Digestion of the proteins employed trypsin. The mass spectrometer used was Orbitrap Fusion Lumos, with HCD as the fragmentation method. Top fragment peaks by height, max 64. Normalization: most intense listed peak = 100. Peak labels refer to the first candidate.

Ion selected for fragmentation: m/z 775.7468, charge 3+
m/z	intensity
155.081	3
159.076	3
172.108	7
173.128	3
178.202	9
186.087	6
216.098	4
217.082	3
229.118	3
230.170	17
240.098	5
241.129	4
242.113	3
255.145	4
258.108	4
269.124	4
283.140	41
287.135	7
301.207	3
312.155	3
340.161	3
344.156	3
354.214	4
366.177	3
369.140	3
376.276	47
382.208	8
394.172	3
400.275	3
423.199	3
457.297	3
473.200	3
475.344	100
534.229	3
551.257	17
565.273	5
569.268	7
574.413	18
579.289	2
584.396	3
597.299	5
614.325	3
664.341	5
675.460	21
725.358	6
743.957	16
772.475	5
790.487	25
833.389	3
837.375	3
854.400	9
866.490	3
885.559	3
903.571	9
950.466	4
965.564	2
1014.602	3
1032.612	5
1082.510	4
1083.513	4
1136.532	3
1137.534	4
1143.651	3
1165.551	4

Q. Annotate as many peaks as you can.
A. 155.081 (internal-PG), 159.076 (internal-GT), 186.087 (b3), 216.098 (internal-SQ), 217.082 (internal-DT), 229.118 (internal-LD), 230.170 (intact tag), 240.098 (internal-QE-H2O), 258.108 (internal-QE), 269.124 (b4-H2O), 283.140 (internal-PGQ), 287.135 (b4), 340.161 (internal-GQPG), 344.156 (internal-SQQ), 366.177 (b5-H2O), 376.276 (y1), 382.208 (internal-PGQV), 423.199 (b6-H2O), 473.200 (internal-SQQE), 475.344 (y2), 551.257 (b7-H2O), 565.273 (internal-PGQPGQ), 569.268 (b7), 574.413 (y3), 597.299 (internal-PGQVSQ), 675.460 (y4), 772.475 (y5-H2O), 790.487 (y5), 833.389 (b10-H2O), 885.559 (y6-H2O), 903.571 (y6), 950.466 (b11), 1014.602 (y7-H2O), 1032.612 (y7), 1143.651 (y8-NH3), 1165.551 (b13)

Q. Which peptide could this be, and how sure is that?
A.
* GAGTPGQPGQVSQQELDTVVK[TMT6plex] | 99%

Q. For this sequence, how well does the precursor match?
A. Error in ppm: +0.5 (calculated m/z 775.7464).

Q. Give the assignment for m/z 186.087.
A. The ion b3 gives the peak at m/z 186.087; it corresponds to the first 3 residues (GAG), charge 1+.